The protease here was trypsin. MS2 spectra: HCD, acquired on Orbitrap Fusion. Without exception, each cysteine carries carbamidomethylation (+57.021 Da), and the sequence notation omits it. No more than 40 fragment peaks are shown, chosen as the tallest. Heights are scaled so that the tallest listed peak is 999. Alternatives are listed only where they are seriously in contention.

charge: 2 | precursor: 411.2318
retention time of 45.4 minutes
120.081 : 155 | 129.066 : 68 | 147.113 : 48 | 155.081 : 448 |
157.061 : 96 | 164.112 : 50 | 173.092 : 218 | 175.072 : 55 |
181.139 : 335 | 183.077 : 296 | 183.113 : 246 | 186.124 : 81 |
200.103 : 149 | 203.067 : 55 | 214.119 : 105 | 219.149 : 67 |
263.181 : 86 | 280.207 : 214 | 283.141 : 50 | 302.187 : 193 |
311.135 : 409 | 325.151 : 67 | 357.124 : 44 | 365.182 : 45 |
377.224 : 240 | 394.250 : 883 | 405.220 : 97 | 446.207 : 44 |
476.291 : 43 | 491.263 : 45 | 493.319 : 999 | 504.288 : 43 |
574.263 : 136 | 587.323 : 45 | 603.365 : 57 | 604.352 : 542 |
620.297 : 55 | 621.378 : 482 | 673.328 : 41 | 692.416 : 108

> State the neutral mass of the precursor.
M = (m/z − 1.00728) × 2 = 820.449 Da.

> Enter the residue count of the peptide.
Its length is 7 residues.

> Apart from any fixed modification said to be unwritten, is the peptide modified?
Yes, as follows: a heavy SILAC label on R7.

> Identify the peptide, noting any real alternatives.
EAQVNVR[+6.0201]
Confidence: 99%

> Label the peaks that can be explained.
164.112 is y1-17, 173.092 is a2, 181.139 is y1, 183.077 is b2-18, 186.124 is int. VN-28, 200.103 is int. AQ, 214.119 is int. VN, 263.181 is y2-17, 280.207 is y2, 311.135 is b3-18, 377.224 is y3-17, 394.250 is y3, 476.291 is y4-17, 493.319 is y4, 604.352 is y5-17, 621.378 is y5, 692.416 is y6

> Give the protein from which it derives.
Thyroid hormone receptor-associated protein 3 (THRAP3, Q9Y2W1), residues 566 to 572.

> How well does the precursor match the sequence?
Referenced to the computed m/z of 411.2322, the error is -1.0 ppm.